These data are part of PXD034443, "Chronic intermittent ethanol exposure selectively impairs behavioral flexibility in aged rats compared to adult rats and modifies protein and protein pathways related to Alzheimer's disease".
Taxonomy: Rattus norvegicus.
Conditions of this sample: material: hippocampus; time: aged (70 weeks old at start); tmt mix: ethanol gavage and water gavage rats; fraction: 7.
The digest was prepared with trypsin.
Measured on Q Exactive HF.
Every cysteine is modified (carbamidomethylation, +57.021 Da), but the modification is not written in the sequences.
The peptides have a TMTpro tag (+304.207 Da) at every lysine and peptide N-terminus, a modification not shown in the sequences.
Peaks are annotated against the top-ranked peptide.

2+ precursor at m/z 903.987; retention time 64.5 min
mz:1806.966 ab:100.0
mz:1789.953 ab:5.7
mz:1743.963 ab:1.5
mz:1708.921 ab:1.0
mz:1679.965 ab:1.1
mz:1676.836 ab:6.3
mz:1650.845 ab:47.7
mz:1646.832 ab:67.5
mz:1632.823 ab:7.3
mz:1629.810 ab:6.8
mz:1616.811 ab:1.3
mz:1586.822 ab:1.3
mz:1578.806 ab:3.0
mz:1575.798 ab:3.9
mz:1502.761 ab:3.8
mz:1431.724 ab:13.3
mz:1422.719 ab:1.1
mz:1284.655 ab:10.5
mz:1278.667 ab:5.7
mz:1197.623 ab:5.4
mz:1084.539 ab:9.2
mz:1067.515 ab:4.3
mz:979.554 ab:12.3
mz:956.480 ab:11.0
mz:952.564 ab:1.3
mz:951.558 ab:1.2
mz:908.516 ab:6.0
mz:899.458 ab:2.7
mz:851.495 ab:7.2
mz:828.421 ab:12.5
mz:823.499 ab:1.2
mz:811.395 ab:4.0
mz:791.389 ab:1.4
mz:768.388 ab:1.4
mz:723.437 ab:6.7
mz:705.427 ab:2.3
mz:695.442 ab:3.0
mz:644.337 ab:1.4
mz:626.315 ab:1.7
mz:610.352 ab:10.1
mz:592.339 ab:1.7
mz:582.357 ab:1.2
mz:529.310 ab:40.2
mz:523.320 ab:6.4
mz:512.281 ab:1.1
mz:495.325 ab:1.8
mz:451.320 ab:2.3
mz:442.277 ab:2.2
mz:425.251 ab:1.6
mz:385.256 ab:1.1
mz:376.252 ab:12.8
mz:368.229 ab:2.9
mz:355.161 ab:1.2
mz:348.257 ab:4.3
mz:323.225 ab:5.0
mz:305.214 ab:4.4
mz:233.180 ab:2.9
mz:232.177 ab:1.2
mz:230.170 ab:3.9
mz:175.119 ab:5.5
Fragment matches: 175.119 (y1 +R) | 385.256 (y3 +PL) | 442.277 (y4 +G) | 529.310 (y5 +S) | 644.337 (y6 +D) | 828.421 (y8 +PS) | 899.458 (y9 +A) | 956.480 (y10 +G) | 1084.539 (y11 +Q) | 1197.623 (y12 +I) | 1284.655 (y13 +S) | 1431.724 (y14 +F) | 376.252 (b1 +A) | 523.320 (b2 +F) | 610.352 (b3 +S) | 723.437 (b4 +I) | 851.495 (b5 +Q) | 908.516 (b6 +G) | 979.554 (b7 +A) | 1278.667 (b10 +PSD) | 1422.719 (b12 +SG) | 368.229 (y3-NH3) | 425.251 (y4-NH3) | 512.281 (y5-NH3) | 811.395 (y8-NH3) | 1067.515 (y11-NH3) | 592.339 (b3-H2O) | 705.427 (b4-H2O) | 348.257 (a1) | 495.325 (a2) | 582.357 (a3) | 695.442 (a4) | 823.499 (a5) | 951.558 (a7) | 1806.966 (prec) | 305.214 (whole tag) | 952.564 (a7 iso1)
Peptide call: AFSIQGAPSDSGPLR (0.99)
Molecular formula: C73[13C]7H128N20[15N]2O25; Explained intensity: 64%; Cleavages seen: 12 of 14; Precursor neutral mass: 1805.959 Da; Order not fixed by the main ion series: P8-S9, P13-L14